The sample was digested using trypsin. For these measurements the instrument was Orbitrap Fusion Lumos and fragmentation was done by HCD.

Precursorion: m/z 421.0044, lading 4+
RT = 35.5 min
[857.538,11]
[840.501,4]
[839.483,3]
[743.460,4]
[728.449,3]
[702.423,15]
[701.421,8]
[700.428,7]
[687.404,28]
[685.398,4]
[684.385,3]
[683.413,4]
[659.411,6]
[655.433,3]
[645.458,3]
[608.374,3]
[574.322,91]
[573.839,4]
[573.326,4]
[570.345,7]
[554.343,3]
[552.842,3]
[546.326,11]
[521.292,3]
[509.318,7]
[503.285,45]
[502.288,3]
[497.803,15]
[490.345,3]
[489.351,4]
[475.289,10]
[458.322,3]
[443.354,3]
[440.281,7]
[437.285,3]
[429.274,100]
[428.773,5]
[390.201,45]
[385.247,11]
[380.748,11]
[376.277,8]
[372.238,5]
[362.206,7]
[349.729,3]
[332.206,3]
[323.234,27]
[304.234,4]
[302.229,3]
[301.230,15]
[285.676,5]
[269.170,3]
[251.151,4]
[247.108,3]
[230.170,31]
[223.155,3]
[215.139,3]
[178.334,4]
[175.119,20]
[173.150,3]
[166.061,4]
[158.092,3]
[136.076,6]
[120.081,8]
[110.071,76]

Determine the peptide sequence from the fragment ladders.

The precursor's neutral mass is 1679.988 Da, given m/z 421.0044 and charge 4+.

y ladder, starting at 19.018 for water plus a proton, read from the C-terminus:
y1 175.119: +156.101 = R
y3 645.458: +470.339 = a gap that could be K(+229.16) + L/I
y5 857.538: +212.080 = a gap that could be D + P
From: last y ion; to: whole peptide (MH+); difference: 823.46 = a gap, left open

The b ions, taken from the N-terminus, build up from a proton (1.007):
b1 390.201: +389.194 = C(+57.02) with the terminal +229.16
b2 503.285: +113.084 = L/I
b3 574.322: +71.037 = A
b4 687.404: +113.082 = L/I

Joining the ladders at b 687.404 and y 857.538: 137.06 = H

Result: [TMT6plex]-C[Carbamidomethyl]LALH<gap 212.080><gap 470.339>R, incomplete where a mass is shown. L stands for leucine or isoleucine, which have the same mass.

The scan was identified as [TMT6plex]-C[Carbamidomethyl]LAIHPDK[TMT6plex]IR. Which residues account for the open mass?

- PD: calculated 212.080, observed 212.080
- K[TMT6plex]I: calculated 470.342, observed 470.339
Total: 1679.991 Da calculated, 1679.988 Da from the precursor.

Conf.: near certain
Annotation: y1 at 175.119, y3 at 645.458, y3++ at 323.234, y4++ at 380.748, y5 at 857.538, y5++ at 429.274, y6++ at 497.803, y6+++ at 332.206, y7++ at 554.343, b1 at 390.201, b2 at 503.285, b3 at 574.322, b4 at 687.404, y1-NH3 at 158.092, y4-NH3 at 743.460, y4-NH3++ at 372.238, a1 at 362.206, a2 at 475.289, a3 at 546.326, a4 at 659.411, int. IH-CO at 223.155, int. IH at 251.151, int. PDK[TMT6plex] at 570.345, immonium H at 110.071, tag ion at 230.170